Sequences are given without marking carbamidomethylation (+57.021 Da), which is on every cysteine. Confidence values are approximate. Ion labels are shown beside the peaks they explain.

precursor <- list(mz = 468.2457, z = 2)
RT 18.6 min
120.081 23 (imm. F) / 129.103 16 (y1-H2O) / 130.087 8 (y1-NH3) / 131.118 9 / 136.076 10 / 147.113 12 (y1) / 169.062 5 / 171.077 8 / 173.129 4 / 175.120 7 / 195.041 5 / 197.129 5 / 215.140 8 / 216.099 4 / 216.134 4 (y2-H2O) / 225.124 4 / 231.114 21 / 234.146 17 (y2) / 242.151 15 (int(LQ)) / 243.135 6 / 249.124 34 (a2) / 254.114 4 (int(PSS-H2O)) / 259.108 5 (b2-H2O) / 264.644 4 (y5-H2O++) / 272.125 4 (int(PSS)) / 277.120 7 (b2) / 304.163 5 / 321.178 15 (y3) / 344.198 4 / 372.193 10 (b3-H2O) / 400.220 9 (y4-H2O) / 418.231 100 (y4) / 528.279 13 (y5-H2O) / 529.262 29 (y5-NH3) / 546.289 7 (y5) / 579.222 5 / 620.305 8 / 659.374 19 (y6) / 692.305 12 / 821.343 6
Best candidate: EFLQPSSK
Est. probability: 99%
PTMs: none
Molecular formula: C42H66N10O14
Monoisotopic mass: 934.4760 Da
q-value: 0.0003
Source protein: Centrosomal protein of 192 kDa (CEP192, Q8TEP8)
Position in protein: 2071-2078

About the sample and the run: Organism: Homo sapiens. The study characterises the protein content of stress granules in a neural human cell model carrying wild-type FUS or the ALS-linked FUS P525L mutant. Stress granules induced by arsenite were immunoprecipitated through GFP-tagged G3BP1, with beads-only controls, in triplicate. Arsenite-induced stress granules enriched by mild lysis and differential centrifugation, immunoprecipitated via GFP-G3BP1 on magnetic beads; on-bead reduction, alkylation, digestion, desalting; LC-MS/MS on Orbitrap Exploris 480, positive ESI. The digest was prepared with trypsin. The fragmentation method was HCD, and the measurements were made on Orbitrap Exploris 480.